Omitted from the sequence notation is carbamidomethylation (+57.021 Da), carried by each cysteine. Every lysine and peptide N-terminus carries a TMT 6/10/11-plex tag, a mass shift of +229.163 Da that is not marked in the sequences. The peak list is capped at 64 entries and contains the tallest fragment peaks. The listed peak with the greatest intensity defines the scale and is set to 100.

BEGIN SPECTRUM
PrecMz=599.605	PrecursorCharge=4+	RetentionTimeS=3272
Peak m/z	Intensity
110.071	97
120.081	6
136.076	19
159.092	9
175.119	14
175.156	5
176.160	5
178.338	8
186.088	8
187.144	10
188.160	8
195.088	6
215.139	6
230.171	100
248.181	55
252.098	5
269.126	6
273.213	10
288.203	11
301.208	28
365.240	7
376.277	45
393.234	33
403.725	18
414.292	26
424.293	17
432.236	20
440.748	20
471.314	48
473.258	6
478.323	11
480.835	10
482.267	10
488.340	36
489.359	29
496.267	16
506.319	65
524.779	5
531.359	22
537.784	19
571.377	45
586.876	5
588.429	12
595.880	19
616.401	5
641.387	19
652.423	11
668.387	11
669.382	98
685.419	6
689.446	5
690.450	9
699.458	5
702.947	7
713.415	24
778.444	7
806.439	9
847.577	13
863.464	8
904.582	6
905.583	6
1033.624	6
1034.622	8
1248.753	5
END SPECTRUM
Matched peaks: 110.071 [Imm-H]; 136.076 [Imm-Y]; 186.088 [int GQ]; 187.144 [int TL-CO]; 195.088 [int HG]; 215.139 [int TL]; 230.171 [intact tag]; 365.240 [a1]; 376.277 [y1]; 393.234 [b1]; 403.725 [b4++]; 424.293 [y4++]; 432.236 [b5++]; 478.323 [a2]; 480.835 [y5++]; 496.267 [b6++]; 506.319 [b2]; 531.359 [y6++]; 537.784 [b7-H2O++]; 586.876 [y7-H2O++]; 595.880 [y7++]; 641.387 [a3]; 652.423 [y8++]; 669.382 [b3]; 702.947 [y9++]; 778.444 [a4]; 806.439 [b4]; 847.577 [y4]; 863.464 [b5]
Interpretation: YLYHGQTLETLGGKK
Confidence: secure, 99%
Other possibilities: none
Modifications: only the fixed ones; Formula: C102[13C]12H182N23[15N]3O29; Bond coverage: 12 of 14; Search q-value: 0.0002; Protein match: Transforming growth factor-beta-induced protein ig-h3 (TGFBI, Q15582); Protein's organism: Homo sapiens

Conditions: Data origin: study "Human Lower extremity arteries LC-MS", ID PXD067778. The sample was obtained from Homo sapiens. The study screens proteins in lower extremity arteries from patients with type 2 diabetes and from non-diabetic controls to find therapeutic targets for diabetic vascular complications. Three diabetic and three control artery samples, obtained at amputation, were labelled with a 6-plex TMT and measured together in repeated injections. Conditions of this sample: material: lower extremity artery. Digestion protease: trypsin. Which instrument and fragmentation? TripleTOF 5600 and HCD.